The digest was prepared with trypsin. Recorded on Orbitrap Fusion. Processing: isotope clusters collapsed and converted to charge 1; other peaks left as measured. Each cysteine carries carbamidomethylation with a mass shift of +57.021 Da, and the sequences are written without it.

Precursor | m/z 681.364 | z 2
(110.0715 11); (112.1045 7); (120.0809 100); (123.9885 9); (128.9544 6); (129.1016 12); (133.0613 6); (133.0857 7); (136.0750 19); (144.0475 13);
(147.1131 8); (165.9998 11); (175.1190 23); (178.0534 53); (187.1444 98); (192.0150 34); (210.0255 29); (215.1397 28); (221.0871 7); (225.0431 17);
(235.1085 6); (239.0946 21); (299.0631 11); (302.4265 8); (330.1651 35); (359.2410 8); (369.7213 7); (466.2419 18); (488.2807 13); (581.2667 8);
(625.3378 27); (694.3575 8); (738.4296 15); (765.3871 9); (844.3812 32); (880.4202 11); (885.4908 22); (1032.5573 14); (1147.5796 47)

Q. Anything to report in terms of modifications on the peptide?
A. No, nothing to report.

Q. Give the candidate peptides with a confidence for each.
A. TLDFFLHEALR (confident)

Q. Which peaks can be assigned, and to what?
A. {"y1": 175.1190, "y3": 359.2410, "y4": 488.2807, "y5": 625.3378, "y6": 738.4296, "y6++": 369.7213, "y7": 885.4908, "y8": 1032.5573, "y9": 1147.5796, "b2": 215.1397, "b3": 330.1651, "a2": 187.1444, "imm H": 110.0715, "imm F": 120.0809}

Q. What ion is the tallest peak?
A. m/z 120.0809: imm F, the immonium ion of phenylalanine.

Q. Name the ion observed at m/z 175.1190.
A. That peak, m/z 175.1190, is y1: the last residue (R), charge 1+.

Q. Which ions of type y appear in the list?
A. y1, y3, y4, y5, y6, y7, y8 and y9.

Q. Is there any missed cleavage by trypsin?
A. Count: 0.